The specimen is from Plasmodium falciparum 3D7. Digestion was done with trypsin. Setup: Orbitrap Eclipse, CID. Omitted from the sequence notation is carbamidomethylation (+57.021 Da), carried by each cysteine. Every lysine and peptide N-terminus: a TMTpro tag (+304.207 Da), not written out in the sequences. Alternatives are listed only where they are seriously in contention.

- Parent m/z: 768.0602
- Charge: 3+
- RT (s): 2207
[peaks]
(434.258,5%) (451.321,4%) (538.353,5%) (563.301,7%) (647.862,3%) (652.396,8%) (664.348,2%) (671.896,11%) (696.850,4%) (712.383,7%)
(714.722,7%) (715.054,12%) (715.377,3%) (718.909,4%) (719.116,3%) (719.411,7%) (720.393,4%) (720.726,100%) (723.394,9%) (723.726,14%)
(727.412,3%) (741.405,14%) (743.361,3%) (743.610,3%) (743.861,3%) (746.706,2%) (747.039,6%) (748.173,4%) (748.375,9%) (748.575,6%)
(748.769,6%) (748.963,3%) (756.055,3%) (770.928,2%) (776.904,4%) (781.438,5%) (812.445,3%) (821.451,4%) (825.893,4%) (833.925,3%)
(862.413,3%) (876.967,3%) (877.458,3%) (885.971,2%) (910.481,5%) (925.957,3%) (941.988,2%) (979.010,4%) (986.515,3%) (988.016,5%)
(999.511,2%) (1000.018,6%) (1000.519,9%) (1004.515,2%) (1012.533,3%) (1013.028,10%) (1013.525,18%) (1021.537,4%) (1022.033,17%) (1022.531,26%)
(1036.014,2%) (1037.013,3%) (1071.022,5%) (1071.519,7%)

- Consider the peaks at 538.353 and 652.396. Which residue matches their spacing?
  Between the peaks lies a gap of 114.043, matching asparagine (N), for which the residue mass is 114.043.

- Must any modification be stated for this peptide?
  Yes. Modification list: phosphorylation on S4.

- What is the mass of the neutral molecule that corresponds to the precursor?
  The value is 2301.159 Da, the product of (m/z − 1.00728) and 3.

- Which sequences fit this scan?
  EETS(ph)EKEENSK - 98%

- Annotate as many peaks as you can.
  434.258 b1+, 451.321 y1+, 538.353 y2+, 563.301 b2+, 647.862 b6-H3PO4++, 652.396 y3+, 664.348 b3+, 671.896 y6++, 696.850 b6++, 712.383 b7-H3PO4++, 727.412 y7-H2O++, 770.928 y8-H3PO4++, 776.904 b8-H3PO4++, 781.438 y4+, 821.451 y9-H3PO4++, 825.893 b8++, 833.925 b9-H3PO4++, 862.413 b5-H3PO4+, 885.971 y10-H3PO4++, 910.481 y5+, 925.957 y10-H2O++

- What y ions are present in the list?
  y1, y2, y3, y4, y5 and y6.